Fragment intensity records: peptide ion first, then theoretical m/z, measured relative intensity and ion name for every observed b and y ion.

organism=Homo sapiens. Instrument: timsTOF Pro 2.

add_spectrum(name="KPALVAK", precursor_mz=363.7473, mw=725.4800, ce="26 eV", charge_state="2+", peak_mz=[218.150,297.192,317.218,410.276,430.302,501.340,509.345,580.382,598.392], rel_int=[100,58,62,50,54,33,68,63,96], ann=["y2","b3","y3","b4","y4","y5","b5","b6","y6"])

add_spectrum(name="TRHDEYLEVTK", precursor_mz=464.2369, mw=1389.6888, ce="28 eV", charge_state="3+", peak_mz=[320.146,395.215,401.678,441.234,476.271,510.242,522.741,589.356,639.284,802.348,881.461], rel_int=[19,60,71,100,72,45,95,34,41,17,19], ann=["b5++","b3","b6++","y7++","y4","b4","b8++","y5","b5","b6","y7"])

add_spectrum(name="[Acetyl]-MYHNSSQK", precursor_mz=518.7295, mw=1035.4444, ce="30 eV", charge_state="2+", peak_mz=[337.122,449.235,474.181,563.278,588.224,675.255,700.337,762.288,863.401,890.346], rel_int=[100,59,33,77,39,53,49,43,42,10], ann=["b2","y4","b3","y5","b4","b5","y6","b6","y7","b7"])

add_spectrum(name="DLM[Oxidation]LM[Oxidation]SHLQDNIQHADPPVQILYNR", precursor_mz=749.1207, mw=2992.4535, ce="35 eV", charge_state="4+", peak_mz=[289.162,452.225,550.317,565.309,665.792,678.393,806.452,854.893,947.925,996.451,1067.556,1285.690], rel_int=[45,53,84,86,100,86,65,24,78,75,57,51], ann=["y2","y3","y9++","y4","b11++","y5","y6","b14++","b16++","b17++","y18++","y11"])

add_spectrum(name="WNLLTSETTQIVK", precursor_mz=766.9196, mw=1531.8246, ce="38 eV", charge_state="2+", peak_mz=[246.181,301.130,359.265,414.214,487.324,527.298,588.372,628.345,689.419,818.462,905.494,1006.542,1119.626], rel_int=[58,54,54,100,41,28,35,46,48,12,56,49,29], ann=["y2","b2","y3","b3","y4","b4","y5","b5","y6","y7","y8","y9","y10"])

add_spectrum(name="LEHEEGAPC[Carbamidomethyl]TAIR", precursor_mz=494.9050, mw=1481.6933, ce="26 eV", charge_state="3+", peak_mz=[348.153,359.189,380.193,383.672,423.219,460.288,509.235,620.318,695.299,717.371,766.337], rel_int=[46,51,56,36,73,33,23,58,100,37,79], ann=["b6++","y6++","b3","b7++","y8++","y4","b4","y5","b6","y6","b7"])

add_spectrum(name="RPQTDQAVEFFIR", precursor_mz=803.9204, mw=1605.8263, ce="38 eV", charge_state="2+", peak_mz=[254.161,382.220,582.340,598.294,797.390,810.451,1009.547,1025.501], rel_int=[36,63,30,66,100,14,15,41], ann=["b2","b3","y4","b5","b7","y6","y8","b9"])

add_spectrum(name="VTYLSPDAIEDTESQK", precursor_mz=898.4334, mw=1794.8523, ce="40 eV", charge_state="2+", peak_mz=[362.203,364.187,477.271,491.246,564.303,592.294,707.321,836.363,847.420,949.447,960.504,1020.484,1135.511,1232.564,1319.596], rel_int=[34,88,43,39,100,19,38,26,9,18,9,9,8,43,20], ann=["y3","b3","b4","y4","b5","y5","y6","y7","b8","y8","b9","y9","y10","y11","y12"])

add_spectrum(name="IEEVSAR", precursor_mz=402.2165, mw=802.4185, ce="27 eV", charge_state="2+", peak_mz=[243.134,246.156,333.188,372.177,432.257,558.277,561.299,690.342], rel_int=[17,14,28,23,33,18,100,100], ann=["b2","y2","y3","b3","y4","b5","y5","y6"])

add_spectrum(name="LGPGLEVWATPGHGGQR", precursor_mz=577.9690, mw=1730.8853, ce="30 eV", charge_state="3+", peak_mz=[325.187,438.271,567.314,647.818,704.360,732.871,809.908], rel_int=[46,17,9,41,49,100,43], ann=["b4","b5","b6","y12++","y13++","y14++","y16++"])

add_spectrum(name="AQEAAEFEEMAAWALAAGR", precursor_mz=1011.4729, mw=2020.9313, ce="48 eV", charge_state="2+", peak_mz=[200.103,232.140,303.178,329.146,374.215,400.183,471.220,487.299,558.336,600.262,744.415,747.331,815.452,876.373,886.489,1005.416,1017.530,1136.456,1146.572,1207.494,1275.615,1278.531], rel_int=[34,22,16,71,44,52,47,46,21,52,37,19,100,19,30,40,8,33,21,16,16,17], ann=["b2","y2","y3","b3","y4","b4","b5","y5","y6","b6","y7","b7","y8","b8","y9","b9","y10","b10","y11","b11","y12","b12"])

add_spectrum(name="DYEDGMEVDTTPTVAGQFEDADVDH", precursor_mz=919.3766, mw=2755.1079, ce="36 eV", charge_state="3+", peak_mz=[370.172,408.140,474.191,523.167,538.220,556.236,566.731,580.189,602.249,671.263,711.229,750.834,800.306,801.358,840.272,939.340,947.374,958.929,1023.450], rel_int=[17,45,17,71,86,83,97,17,74,60,38,79,66,97,19,17,100,47,41], ann=["y3","b3","y8++","b4","y9++","y5","y10++","b5","y11++","y6","b6","y14++","y7","y15++","b7","b8","y8","y18++","y19++"])